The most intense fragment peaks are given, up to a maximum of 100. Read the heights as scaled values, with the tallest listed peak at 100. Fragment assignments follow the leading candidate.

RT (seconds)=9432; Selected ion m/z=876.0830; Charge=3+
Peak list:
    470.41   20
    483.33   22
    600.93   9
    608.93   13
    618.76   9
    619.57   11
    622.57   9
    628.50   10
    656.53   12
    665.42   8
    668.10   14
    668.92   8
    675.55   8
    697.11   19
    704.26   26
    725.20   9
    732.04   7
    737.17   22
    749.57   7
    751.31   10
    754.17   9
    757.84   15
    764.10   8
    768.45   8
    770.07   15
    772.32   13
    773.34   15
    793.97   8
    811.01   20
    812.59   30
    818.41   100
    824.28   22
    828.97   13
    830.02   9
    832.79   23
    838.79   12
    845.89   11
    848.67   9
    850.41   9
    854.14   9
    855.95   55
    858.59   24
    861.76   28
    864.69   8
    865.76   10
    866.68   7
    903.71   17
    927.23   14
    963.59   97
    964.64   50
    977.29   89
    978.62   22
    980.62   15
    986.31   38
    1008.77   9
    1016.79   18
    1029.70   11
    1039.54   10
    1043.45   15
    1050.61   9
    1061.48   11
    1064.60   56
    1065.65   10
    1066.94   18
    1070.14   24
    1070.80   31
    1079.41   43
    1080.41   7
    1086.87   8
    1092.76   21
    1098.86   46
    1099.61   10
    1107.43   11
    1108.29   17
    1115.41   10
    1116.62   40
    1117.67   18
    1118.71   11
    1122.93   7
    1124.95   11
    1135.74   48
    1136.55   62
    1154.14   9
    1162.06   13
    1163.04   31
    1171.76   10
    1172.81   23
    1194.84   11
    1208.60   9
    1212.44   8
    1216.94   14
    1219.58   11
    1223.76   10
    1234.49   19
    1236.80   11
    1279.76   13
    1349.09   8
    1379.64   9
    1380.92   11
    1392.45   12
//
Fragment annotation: 751.31 y7 | 963.59 y9 +PD | 1064.60 y10 +T | 1135.74 y11 +A | 986.31 y18^2+ | 1079.41 y19^2+ +W | 1171.76 y21^2+ +QG | 470.41 b4 | 656.53 b5 +W | 1279.76 b10 | 697.11 b11^2+ +I | 832.79 b14^2+ +VAT | 1212.44 b21^2+ | 665.42 y13-H2O^2+ | 964.64 y9 iso1
Best match: [Carbamyl]-IQQGWFDFDVIVATPDMMGEVGK
ID confidence: 0.90
Competing matches: n/a
Molecular formula: C118H176N28O36S2
Calculated monoisotopic mass: 2625.2243 Da
Explained intensity: 24%
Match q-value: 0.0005

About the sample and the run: The biological source of the sample is Bacillus subtilis subsp. subtilis str. 168. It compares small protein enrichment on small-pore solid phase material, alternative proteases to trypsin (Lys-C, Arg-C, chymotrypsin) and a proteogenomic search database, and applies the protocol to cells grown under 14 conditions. Conditions of this sample: strain: 168 trp+; material: cells; extract: Lys-C digest; method: LTQ Orbitrap Elite, CID. Digested with trypsin. The fragmentation method was CID. Fragments were measured at unit resolution, so match them within 0.5 m/z.